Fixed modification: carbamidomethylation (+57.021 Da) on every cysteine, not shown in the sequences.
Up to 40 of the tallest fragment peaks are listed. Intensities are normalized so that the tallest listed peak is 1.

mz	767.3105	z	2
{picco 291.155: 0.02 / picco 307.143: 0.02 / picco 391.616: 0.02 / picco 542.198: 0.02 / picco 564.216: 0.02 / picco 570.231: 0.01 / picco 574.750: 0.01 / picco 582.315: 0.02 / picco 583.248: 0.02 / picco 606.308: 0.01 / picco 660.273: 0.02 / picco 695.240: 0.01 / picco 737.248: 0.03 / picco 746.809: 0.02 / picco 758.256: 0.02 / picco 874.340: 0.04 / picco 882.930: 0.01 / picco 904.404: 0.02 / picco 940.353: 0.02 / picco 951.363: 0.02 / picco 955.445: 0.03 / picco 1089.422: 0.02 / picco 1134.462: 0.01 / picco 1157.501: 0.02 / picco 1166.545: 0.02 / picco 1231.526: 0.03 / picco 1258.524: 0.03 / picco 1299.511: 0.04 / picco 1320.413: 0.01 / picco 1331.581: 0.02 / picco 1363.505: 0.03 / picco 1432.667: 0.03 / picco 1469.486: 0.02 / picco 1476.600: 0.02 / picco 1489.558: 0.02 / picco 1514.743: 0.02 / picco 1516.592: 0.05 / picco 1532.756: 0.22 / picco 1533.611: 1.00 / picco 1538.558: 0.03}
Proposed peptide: GQCVNTPGDFECK plus a sodium ion in place of a proton (+21.982 Da), site not determined
Posterior probability: 40%
Could also be: none of these, 60%
Peaks accounted for: y(2) 307.143, b(5)-NH3 542.198, y(4) 583.248, b(6) 660.273, y(7) 874.340, b(9) 951.363, y(9) 1089.422, y(12) 1476.600, precursor 1533.611

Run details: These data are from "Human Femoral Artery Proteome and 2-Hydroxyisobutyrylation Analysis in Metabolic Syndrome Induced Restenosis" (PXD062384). The material is from Homo sapiens. Enzyme used for proteolysis: trypsin. The mass spectrometer used for acquisition was timsTOF Pro. Peaks come from MaxQuant's processed lists, in which most multiply charged fragments are given as 1+.